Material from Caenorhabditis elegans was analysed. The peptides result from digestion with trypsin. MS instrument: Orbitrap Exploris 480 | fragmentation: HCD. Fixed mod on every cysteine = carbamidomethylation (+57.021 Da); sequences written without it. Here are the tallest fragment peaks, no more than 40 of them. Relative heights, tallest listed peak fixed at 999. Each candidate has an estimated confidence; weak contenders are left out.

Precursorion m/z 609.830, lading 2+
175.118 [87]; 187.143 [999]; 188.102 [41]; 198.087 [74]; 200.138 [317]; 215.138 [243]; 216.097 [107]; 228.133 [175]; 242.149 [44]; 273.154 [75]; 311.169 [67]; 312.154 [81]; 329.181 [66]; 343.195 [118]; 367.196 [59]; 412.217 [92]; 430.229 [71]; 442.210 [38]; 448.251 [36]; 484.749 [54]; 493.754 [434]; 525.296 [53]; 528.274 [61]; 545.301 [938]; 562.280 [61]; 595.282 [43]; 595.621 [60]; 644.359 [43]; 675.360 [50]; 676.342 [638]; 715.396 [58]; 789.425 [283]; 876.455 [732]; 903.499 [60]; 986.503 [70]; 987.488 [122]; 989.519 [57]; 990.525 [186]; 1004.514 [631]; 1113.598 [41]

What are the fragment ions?
y_1 = 175.118, a_2 = 187.143, internal-QS-28 = 188.102, internal-QS-18 = 198.087, b_2 = 215.138, internal-QS = 216.097, internal-IQ = 242.149, y_5^2 = 273.154, internal-IQS-18 = 311.169, internal-IQS = 329.181, b_3 = 343.195, b_4-18 = 412.217, b_4 = 430.229, y_4 = 448.251, y_9-18^2 = 493.754, b_5-18 = 525.296, y_5-17 = 528.274, y_5 = 545.301, y_6 = 676.342, y_7 = 789.425, y_8 = 876.455, y_9-18 = 986.503, y_9-17 = 987.488, y_9 = 1004.514

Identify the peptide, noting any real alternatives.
{"TIQSLMPSSVR": "confident"}

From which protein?
Guanyl-specific ribonuclease pgl-3 (pgl-3, G5EBV6), residues 283 to 293.